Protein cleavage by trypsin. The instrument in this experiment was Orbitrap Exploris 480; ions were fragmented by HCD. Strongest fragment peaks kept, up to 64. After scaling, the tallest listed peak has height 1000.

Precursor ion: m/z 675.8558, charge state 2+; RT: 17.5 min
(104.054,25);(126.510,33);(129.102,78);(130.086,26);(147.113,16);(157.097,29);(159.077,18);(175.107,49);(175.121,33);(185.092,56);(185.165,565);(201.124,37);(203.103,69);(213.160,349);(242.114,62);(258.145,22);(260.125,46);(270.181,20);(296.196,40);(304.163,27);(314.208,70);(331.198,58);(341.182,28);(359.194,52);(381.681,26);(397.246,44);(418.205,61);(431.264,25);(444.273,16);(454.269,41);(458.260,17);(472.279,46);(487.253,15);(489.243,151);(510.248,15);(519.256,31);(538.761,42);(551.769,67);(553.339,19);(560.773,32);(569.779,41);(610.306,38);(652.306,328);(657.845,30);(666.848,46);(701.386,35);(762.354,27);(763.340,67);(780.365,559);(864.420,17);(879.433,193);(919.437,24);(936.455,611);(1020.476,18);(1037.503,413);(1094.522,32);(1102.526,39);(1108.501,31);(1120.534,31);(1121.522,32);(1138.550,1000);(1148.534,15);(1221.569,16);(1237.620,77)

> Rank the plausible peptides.
IVTTGVQYANER
Probability correct: 0.99
Could also be: -

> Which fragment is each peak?
y10	1138.550
y8	936.455
a2	185.165
y6	780.365
y9	1037.503
b2	213.160
y5	652.306
y7	879.433
y4	489.243
internal-GV-CO	129.102
y11	1237.620
b3	314.208
internal-TT	203.103
y6-NH3	763.340
internal-TTG-H2O	242.114
y3	418.205
internal-TT-H2O	185.092
internal-VTTG	359.194
internal-TT-CO	175.107
b5	472.279
p-H2O++	666.848
internal-TTG	260.125
b4-H2O	397.246
y10++	569.779
b5-H2O	454.269
b3-H2O	296.196
y11-H2O++	610.306
internal-VT	201.124
y1	175.121
y10-H2O++	560.773
y10-NH3	1121.522
y9++	519.256
y10-H2O	1120.534
internal-GV	157.097
y2	304.163
y6-H2O	762.354
y6-H2O++	381.681
y8-NH3	919.437
internal-TGV	258.145
b6-H2O	553.339
y9-NH3	1020.476
internal-TG	159.077
y9-H2O++	510.248

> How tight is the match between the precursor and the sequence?
Calc. m/z 675.8542, error +2.3 ppm.

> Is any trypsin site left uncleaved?
No missed cleavages.

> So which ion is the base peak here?
That's y10 at m/z 1138.550, in other words the last 10 residues (TTGVQYANER), charge 1+.